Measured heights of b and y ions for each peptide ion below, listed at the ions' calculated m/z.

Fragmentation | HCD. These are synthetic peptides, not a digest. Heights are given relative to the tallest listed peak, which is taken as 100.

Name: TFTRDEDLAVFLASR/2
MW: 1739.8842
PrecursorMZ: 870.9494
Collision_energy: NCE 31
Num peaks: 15
175.119 50 y1
506.272 15 b4
574.783 17 b10^2+
593.341 21 y5
621.299 16 b5
696.367 11 y12^2+
763.446 16 y7
865.369 96 b7
876.530 100 y8
991.557 24 y9
1049.490 21 b9
1120.600 28 y10
1148.558 30 b10
1235.627 33 y11
1295.627 17 b11

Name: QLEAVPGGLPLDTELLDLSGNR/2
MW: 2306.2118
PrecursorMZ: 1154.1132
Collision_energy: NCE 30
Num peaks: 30
175.119 3 y1
242.150 31 b2
289.162 1 y2
346.183 7 y3
371.193 39 b3
433.215 11 y4
442.230 84 b4
541.298 37 b5
546.299 56 y5
638.351 1 b6
661.326 17 y6
695.372 3 b7
721.878 10 y13^2+
752.394 3 b8
774.410 9 y7
865.478 8 b9
883.968 45 y17^2+
887.495 11 y8
933.502 4 y18^2+
1016.537 6 y9
1117.585 39 y10
1232.612 10 y11
1345.696 4 y12
1442.749 71 y13
1555.833 4 y14
1612.854 5 y15
1669.875 4 y16
1766.928 100 y17
1865.997 1 y18
1937.034 1 y19

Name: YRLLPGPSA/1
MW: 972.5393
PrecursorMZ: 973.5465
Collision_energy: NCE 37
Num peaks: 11
177.087 4 y2
274.140 51 y3
320.172 37 b2
331.161 28 y4
428.214 100 y5
433.256 15 b3
541.298 12 y6
546.340 16 b4
700.414 5 b6
810.483 3 y8
884.499 4 b8

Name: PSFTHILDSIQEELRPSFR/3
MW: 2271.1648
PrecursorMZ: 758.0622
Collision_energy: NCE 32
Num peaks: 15
175.119 19 y1
185.092 8 b2
388.232 9 y6^2+
433.208 9 b4
506.272 8 y4
570.267 9 b5
681.362 56 y11^2+
683.351 15 b6
738.876 24 y12^2+
795.418 100 y13^2+
851.960 89 y14^2+
920.489 61 y15^2+
971.013 28 y16^2+
1044.547 20 y17^2+
1088.063 13 y18^2+

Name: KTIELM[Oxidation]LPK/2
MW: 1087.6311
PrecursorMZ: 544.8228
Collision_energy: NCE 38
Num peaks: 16
147.113 30 y1
230.150 8 b2
244.166 100 y2
343.234 2 b3
357.250 21 y3
366.702 1 b6^2+
472.277 4 b4
504.285 8 y4
585.361 10 b5
617.369 12 y5
732.396 5 b6
746.412 18 y6
845.480 3 b7
859.496 17 y7
942.533 2 b8
960.543 14 y8

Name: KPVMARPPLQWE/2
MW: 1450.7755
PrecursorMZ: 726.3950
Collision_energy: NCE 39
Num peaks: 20
148.060 45 y1
226.155 36 b2
325.223 33 b3
334.140 25 y2
390.731 3 b7^2+
439.257 2 b8^2+
456.264 11 b4
462.198 4 y3
527.301 16 b5
559.829 7 b10^2+
652.868 2 b11^2+
672.335 7 y5
683.402 20 b6
769.388 99 y6
925.489 14 y7
996.526 41 y8
1118.650 16 b10
1127.567 100 y9
1226.635 69 y10
1323.688 90 y11

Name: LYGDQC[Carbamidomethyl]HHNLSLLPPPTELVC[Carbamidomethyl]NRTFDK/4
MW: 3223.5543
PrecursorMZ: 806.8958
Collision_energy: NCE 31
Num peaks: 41
147.113 7 y1
262.140 3 y2
277.155 8 b2
334.176 2 b3
409.208 1 y3
449.203 2 b4
506.209 1 b8^2+
510.256 1 y4
520.253 2 y8^2+
526.264 8 y13^3+
558.615 16 y14^3+
563.230 13 b9^2+
576.795 2 y9^2+
596.310 1 y15^3+
619.772 13 b10^2+
663.288 24 b11^2+
666.357 1 y5
691.840 2 y11^2+
719.830 22 b12^2+
740.367 12 y12^2+
762.384 4 b20^3+
776.372 17 b13^2+
780.400 6 y6
784.411 2 y20^3+
788.893 40 y13^2+
824.899 2 b14^2+
837.419 100 y14^2+
893.961 5 y15^2+
940.431 8 y7
964.469 2 y24^3+
983.476 4 y25^3+
994.019 2 y17^2+
1039.499 5 y8
1152.583 3 y9
1238.537 2 b10
1325.569 2 b11
1438.653 5 b12
1479.726 7 y12
1551.737 4 b13
1576.779 7 y13
1673.832 4 y14